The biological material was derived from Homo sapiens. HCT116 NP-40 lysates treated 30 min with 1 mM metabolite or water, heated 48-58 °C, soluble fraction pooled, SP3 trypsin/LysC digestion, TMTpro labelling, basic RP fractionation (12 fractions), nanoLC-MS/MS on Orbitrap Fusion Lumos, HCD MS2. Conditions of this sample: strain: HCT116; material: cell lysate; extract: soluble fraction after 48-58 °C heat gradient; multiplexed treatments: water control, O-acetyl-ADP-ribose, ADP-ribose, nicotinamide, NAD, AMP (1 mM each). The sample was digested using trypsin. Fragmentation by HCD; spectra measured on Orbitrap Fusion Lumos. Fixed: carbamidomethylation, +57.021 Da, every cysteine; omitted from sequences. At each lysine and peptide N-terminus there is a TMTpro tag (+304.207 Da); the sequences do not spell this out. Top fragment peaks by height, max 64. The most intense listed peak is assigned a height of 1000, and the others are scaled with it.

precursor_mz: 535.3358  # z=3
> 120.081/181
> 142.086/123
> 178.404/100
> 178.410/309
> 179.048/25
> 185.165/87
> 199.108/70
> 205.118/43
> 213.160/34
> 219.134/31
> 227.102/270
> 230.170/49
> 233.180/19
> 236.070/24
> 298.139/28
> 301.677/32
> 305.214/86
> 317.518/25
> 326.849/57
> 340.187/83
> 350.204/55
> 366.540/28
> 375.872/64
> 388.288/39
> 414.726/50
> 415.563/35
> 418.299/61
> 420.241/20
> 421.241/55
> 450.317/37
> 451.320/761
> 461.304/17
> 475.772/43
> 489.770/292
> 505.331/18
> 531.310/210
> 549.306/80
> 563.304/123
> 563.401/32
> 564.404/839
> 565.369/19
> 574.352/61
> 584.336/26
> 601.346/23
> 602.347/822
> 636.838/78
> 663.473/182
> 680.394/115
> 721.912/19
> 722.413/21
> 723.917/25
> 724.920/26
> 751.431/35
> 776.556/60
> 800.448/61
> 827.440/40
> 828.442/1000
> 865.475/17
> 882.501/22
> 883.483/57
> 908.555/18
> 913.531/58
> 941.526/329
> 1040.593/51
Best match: PEAPELVLK (0.99)
Molecular formula: C62[13C]14H128N12[15N]4O20
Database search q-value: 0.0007
Protein match: Bifunctional 3'-phosphoadenosine 5'-phosphosulfate synthase 1 (PAPSS1, O43252)
Residues: 195-203
Measured neutral mass: 1602.986 Da
Order taken from the database: P1-E2, P4-E5
Peak labels:
451.320 → y1
564.404 → y2
663.473 → y3
776.556 → y4
531.310 → b2
602.347 → b3
828.442 → b5
941.526 → b6
1040.593 → b7
584.336 → b3-H2O
574.352 → a3
800.448 → a5
913.531 → a6
185.165 → int. LV-CO
199.108 → int. PE-CO
213.160 → int. LV
227.102 → int. PE
298.139 → int. EAP
340.187 → int. PEL
305.214 → whole tag